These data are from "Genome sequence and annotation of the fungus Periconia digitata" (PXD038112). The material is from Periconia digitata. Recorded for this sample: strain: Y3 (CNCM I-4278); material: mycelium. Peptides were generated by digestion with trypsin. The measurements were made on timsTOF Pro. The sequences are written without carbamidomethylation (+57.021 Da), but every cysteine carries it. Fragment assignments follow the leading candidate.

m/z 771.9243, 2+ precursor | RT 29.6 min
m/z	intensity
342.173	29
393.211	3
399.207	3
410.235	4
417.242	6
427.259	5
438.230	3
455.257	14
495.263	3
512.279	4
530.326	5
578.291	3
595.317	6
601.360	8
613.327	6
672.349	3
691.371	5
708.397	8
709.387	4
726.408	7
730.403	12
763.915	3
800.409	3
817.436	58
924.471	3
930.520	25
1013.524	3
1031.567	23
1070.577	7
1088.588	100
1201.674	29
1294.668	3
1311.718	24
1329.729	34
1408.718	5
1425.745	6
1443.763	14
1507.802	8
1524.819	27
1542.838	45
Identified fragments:
y11 1088.588
y8 817.436
prec 1542.838
y13 1329.729
y12 1201.674
b3 342.173
y9 930.520
y13-H2O 1311.718
y10 1031.567
y14 1443.763
b4 455.257
y7 730.403
b7-H2O 708.397
y6 601.360
b7 726.408
y11-H2O 1070.577
y14-H2O 1425.745
b6-H2O 595.317
y4 417.242
b6 613.327
y5 530.326
b7-NH3 709.387
b5 512.279
b4-NH3 438.230
b9-H2O 924.471
b10 1013.524
y8-NH3 800.409
Suggested sequence: VNQIGTISEAIQAAK
Est. probability: 99%
Molecular formula: C66H115N19O23
Bond coverage: 11 of 14
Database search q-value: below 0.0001
Protein match: Enolase (PDIGIT_LOCUS14994, A0A9W4XRQ3)
Location: 348-362
Protein's organism: Periconia digitata
Order taken from the database: Q12-K15